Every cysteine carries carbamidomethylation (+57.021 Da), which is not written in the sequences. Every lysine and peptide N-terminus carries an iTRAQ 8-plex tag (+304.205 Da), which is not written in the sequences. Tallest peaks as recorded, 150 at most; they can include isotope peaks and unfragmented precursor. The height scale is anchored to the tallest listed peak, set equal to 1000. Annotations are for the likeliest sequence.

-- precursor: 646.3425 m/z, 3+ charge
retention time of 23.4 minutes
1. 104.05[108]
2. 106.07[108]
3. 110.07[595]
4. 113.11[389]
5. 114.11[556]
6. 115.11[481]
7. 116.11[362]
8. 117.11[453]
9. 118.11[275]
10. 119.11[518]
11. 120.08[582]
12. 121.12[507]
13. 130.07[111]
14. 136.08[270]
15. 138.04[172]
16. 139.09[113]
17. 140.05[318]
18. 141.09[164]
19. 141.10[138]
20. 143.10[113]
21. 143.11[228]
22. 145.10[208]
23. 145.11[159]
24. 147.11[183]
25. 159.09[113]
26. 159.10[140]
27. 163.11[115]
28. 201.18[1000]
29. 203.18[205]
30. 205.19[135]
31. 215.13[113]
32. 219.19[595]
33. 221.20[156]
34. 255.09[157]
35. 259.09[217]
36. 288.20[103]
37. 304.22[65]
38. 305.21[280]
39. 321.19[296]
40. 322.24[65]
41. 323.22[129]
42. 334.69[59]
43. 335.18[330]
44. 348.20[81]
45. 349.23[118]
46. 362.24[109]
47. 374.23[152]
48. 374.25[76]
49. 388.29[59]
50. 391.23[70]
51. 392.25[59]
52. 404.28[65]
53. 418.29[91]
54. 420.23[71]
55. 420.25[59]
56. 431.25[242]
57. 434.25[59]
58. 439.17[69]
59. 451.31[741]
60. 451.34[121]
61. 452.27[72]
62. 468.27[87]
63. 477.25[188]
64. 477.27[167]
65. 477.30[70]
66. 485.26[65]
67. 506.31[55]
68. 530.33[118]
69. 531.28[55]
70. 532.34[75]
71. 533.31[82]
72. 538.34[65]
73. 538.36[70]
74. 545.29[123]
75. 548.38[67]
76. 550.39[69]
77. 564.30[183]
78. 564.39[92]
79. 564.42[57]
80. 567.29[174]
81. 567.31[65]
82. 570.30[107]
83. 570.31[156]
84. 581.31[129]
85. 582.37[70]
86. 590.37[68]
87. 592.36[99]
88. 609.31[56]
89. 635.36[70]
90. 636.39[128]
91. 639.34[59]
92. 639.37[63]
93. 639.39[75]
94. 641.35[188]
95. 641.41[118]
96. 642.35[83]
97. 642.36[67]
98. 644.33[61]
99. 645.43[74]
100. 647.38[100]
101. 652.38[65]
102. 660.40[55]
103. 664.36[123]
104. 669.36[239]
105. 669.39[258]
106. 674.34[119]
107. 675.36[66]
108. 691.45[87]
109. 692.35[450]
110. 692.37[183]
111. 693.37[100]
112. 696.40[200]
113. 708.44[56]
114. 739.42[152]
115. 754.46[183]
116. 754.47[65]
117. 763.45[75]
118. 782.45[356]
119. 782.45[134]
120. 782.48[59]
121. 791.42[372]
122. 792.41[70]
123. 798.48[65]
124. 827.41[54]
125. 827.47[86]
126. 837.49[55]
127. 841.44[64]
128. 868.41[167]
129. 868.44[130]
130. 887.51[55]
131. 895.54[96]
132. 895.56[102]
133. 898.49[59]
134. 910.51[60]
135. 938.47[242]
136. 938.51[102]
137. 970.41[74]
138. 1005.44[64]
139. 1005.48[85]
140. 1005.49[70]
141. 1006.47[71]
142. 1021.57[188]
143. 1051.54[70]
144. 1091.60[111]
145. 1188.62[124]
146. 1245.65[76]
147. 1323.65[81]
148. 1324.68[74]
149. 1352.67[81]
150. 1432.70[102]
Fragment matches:
  113.11 reporter
  114.11 reporter
  115.11 reporter
  116.11 reporter
  117.11 reporter
  118.11 reporter
  119.11 reporter
  121.12 reporter
  305.21 cleaved tag
  451.31 y1
  477.27 b2
  538.36 y2
  564.30 b3
  635.36 y3-NH3
  652.38 y3
  664.36 a4
  674.34 b4-H2O
  692.35 b4
  739.42 y4
  791.42 b5
  938.47 b6
Best match: GDSQVFLFSNSK
Estimated confidence: 99%
Chemical formula: C73[13C]14H137N21[15N]2O26
Calculated mass: 1936.0516 Da
Precursor mass error: -23.7 ppm
Matched intensity: 28%
Bond coverage: 9 of 11
Stretches of unproven order: G1-D2, L7-F8

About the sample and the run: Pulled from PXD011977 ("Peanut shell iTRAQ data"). The sample was obtained from Arachis hypogaea. Experimental condition: run type: fraction series; material: shell; extract: high-pH reversed-phase peptide fraction; itraq channels: mixed treatment conditions. The proteins underwent trypsin digestion. Measured on TripleTOF 5600.